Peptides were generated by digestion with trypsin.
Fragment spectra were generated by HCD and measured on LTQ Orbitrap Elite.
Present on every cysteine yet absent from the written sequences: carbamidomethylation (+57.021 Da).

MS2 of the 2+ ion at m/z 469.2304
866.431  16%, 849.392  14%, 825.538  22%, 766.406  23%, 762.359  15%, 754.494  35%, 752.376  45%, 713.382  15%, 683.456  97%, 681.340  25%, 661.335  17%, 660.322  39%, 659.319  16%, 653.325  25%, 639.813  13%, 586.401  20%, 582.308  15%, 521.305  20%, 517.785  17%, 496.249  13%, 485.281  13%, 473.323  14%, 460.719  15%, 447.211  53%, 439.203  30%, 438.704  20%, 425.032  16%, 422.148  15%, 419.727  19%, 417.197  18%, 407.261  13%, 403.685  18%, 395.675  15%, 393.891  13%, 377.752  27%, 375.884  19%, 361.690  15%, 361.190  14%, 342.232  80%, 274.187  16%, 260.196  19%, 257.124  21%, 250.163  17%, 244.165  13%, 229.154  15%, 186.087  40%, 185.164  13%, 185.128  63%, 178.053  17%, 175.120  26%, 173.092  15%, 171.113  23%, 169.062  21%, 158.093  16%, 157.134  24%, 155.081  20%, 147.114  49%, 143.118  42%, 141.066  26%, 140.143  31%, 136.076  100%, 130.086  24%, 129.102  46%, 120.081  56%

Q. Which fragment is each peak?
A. 147.114 = y1 +K, 260.196 = y2 +L, 407.261 = y3 +F, 521.305 = y4 +N, 681.340 = y5 +C, 752.376 = y6 +A, 866.431 = y7 +N, 186.087 = b2 +AN, 257.124 = b3 +A, 129.102 = y1-H2O, 130.086 = y1-NH3, 849.392 = y7-NH3, 169.062 = b2-NH3, 158.093 = a2, 460.719 = prec-NH3++, 422.148 = int. CNF, 120.081 = imm. F

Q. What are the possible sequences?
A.
- ANACNFLK [0.99]

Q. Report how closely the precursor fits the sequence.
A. The mass error is -2.7 ppm, as the calculated m/z is 469.2316.

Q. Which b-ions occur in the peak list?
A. b2 and b3.

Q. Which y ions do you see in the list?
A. y1, y2, y3, y4, y5, y6 and y7.

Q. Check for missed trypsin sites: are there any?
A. It has none.